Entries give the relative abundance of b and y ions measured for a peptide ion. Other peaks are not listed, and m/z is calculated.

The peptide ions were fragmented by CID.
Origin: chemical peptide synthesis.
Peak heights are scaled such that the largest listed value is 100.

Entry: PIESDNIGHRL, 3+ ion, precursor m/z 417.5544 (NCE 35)
211.144;11 <b2>
213.135;6 <y3^2+>
241.645;15 <y4^2+>
288.203;6 <y2>
298.187;10 <y5^2+>
340.187;7 <b3>
355.209;20 <y6^2+>
425.262;15 <y3>
427.219;2 <b4>
456.238;12 <y8^2+>
482.283;100 <y4>
520.760;100 <y9^2+>
542.246;12 <b5>
560.281;4 <b10^2+>
577.302;25 <y10^2+>
595.367;4 <y5>
656.289;44 <b6>
769.373;2 <b7>

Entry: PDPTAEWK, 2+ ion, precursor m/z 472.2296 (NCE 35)
213.087;30 <b2>
333.192;18 <y2>
366.190;19 <y6^2+>
462.235;1 <y3>
533.272;2 <y4>
611.267;13 <b6>
634.320;1 <y5>
731.372;100 <y6>
797.346;1 <b7>
846.399;7 <y7>

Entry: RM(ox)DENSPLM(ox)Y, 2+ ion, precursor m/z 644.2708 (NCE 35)
329.117;16 <y2>
419.171;1 <b3>
442.201;2 <y3>
480.216;7 <b8^2+>
539.253;42 <y4>
548.213;5 <b4>
553.734;100 <b9^2+>
626.285;44 <y5>
662.256;10 <b5>
740.328;2 <y6>
749.288;47 <b6>
846.341;1 <b7>
959.425;26 <b8>
1106.460;4 <b9>

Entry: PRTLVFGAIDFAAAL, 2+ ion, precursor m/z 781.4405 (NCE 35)
254.161;3 <b2>
274.176;1 <y3>
345.213;2 <y4>
355.209;2 <b3>
421.748;1 <b8^2+>
468.293;7 <b4>
478.290;2 <b9^2+>
492.282;8 <y5>
535.803;16 <b10^2+>
567.361;40 <b5>
607.309;27 <y6>
609.338;22 <b11^2+>
644.856;46 <b12^2+>
680.375;100 <b13^2+>
714.430;22 <b6>
715.893;79 <b14^2+>
720.393;4 <y7>
732.914;2 <y14^2+>
771.451;5 <b7>
842.488;27 <b8>
848.451;4 <y9>
955.572;44 <b9>
995.520;14 <y10>
1070.599;43 <b10>
1094.588;2 <y11>
1217.668;16 <b11>
1288.705;18 <b12>
1359.742;10 <b13>
1430.779;3 <b14>

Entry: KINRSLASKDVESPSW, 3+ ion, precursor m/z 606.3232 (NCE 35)
205.097;14 <y1>
292.129;9 <y2>
356.727;2 <b6^2+>
389.182;20 <y3>
392.245;2 <b7^2+>
476.214;12 <y4>
499.809;6 <b9^2+>
512.330;1 <b4>
517.743;1 <y9^2+>
553.262;1 <y10^2+>
557.322;12 <b10^2+>
671.378;30 <b12^2+>
704.325;4 <y6>
712.446;2 <b6>
714.894;49 <b13^2+>
731.370;1 <y13^2+>
763.420;21 <b14^2+>
783.484;6 <b7>
788.392;10 <y14^2+>
806.936;100 <b15^2+>
844.934;32 <y15^2+>
870.516;2 <b8>
1034.479;1 <y9>

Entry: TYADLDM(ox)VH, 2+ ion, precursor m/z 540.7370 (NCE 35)
255.145;1 <y2>
265.118;33 <b2>
336.155;9 <b3>
402.181;4 <y3>
408.681;5 <y7^2+>
451.182;7 <b4>
490.213;4 <y8^2+>
517.208;20 <y4>
564.266;5 <b5>
630.292;13 <y5>
679.293;3 <b6>
745.319;25 <y6>
816.356;100 <y7>
925.397;2 <b8>

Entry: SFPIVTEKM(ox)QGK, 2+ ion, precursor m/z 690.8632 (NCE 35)
235.108;1 <b2>
332.193;2 <y3>
445.245;2 <b4>
468.745;5 <y8^2+>
479.228;4 <y4>
525.287;1 <y9^2+>
544.313;3 <b5>
573.813;100 <y10^2+>
607.323;6 <y5>
647.347;2 <y11^2+>
736.366;3 <y6>
774.403;2 <b7>
837.413;15 <y7>
936.482;11 <y8>
1049.566;3 <y9>
1146.619;6 <y10>

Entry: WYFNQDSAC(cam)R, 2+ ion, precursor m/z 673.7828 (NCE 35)
335.150;10 <y2>
350.150;21 <b2>
406.187;11 <y3>
425.677;1 <y7^2+>
493.219;24 <y4>
497.218;11 <b3>
499.211;9 <y8^2+>
580.743;6 <y9^2+>
608.246;28 <y5>
611.261;6 <b4>
736.304;16 <y6>
739.320;7 <b5>
850.347;42 <y7>
854.347;7 <b6>
941.379;1 <b7>
997.416;100 <y8>
1012.416;2 <b8>
1160.479;7 <y9>
1172.447;3 <b9>

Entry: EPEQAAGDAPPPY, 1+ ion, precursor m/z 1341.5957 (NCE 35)
376.187;2 <y3>
473.239;64 <y4>
544.277;9 <y5>
626.278;6 <b6>
683.299;1 <b7>
716.325;4 <y7>
787.362;4 <y8>
798.326;16 <b8>
858.399;4 <y9>
869.364;100 <b9>
966.416;9 <b10>
986.458;5 <y10>
1063.469;1 <b11>
1115.500;3 <y11>
1160.522;1 <b12>
1212.553;3 <y12>

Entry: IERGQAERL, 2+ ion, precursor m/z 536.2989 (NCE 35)
288.203;4 <y2>
399.235;2 <b3>
415.236;16 <y7^2+>
456.257;2 <b4>
470.752;6 <b8^2+>
479.757;100 <y8^2+>
488.283;2 <y4>
584.315;2 <b5>
655.352;2 <b6>
673.363;6 <y6>
784.395;8 <b7>

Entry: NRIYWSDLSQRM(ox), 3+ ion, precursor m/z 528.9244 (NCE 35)
166.053;9 <y1>
225.610;2 <y3^2+>
269.126;8 <y4^2+>
271.151;4 <b2>
322.154;15 <y2>
325.668;14 <y5^2+>
367.193;9 <b5^2+>
383.182;14 <y6^2+>
384.235;7 <b3>
410.709;21 <b6^2+>
426.698;10 <y7^2+>
450.213;38 <y3>
468.222;33 <b7^2+>
519.737;33 <y8^2+>
537.245;77 <y4>
547.299;14 <b4>
568.280;27 <b9^2+>
601.269;3 <y9^2+>
632.309;21 <b10^2+>
650.329;14 <y5>
657.811;2 <y10^2+>
710.360;100 <b11^2+>
733.378;11 <b5>
735.862;1 <y11^2+>
765.356;12 <y6>
820.410;11 <b6>
852.388;4 <y7>
935.437;21 <b7>
1048.521;3 <b8>

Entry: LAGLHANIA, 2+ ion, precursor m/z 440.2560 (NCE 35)
185.128;18 <b2>
203.139;11 <y2>
242.150;3 <b3>
317.182;3 <y3>
339.190;16 <b7^2+>
348.195;5 <y7^2+>
355.234;8 <b4>
383.714;16 <y8^2+>
388.219;13 <y4>
395.732;100 <b8^2+>
492.293;8 <b5>
525.278;24 <y5>
563.330;5 <b6>
677.373;63 <b7>
695.383;61 <y7>
766.421;11 <y8>
790.457;32 <b8>